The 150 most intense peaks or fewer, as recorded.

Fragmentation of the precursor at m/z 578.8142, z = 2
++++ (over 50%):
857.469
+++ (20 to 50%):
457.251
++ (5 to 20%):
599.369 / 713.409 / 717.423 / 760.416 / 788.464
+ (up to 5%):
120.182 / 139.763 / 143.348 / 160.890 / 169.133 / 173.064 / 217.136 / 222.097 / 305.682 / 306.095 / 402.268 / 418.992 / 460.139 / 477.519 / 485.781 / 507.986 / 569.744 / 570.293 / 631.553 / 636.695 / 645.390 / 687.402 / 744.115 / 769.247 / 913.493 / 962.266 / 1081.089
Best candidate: ADLPDGSALAVK
Chance of being right: 90%
Elemental formula: C50H85N13O18
Calculated mass: 1155.6136 Da
Assigned peaks:
645.39 y7
760.42 y8
857.47 y9
485.78 y10(2+)
570.29 precursor-NH3(2+)

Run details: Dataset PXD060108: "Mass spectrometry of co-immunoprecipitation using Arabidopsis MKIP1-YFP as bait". Sample from Arabidopsis thaliana. Soluble leaf proteins immunoprecipitated with anti-YFP µMACS beads; TCA precipitation, microwave trypsin digestion, optional Phoenix cleanup; nanoAcquity C18 90-min gradient, Q Exactive DDA top12 HCD; MaxQuant. Sample conditions: strain: Col-0; extract: anti-YFP co-immunoprecipitate. Digestion of the proteins employed trypsin. Acquisition was done on Q Exactive. The software merged each recognised isotope cluster into one peak at charge 1.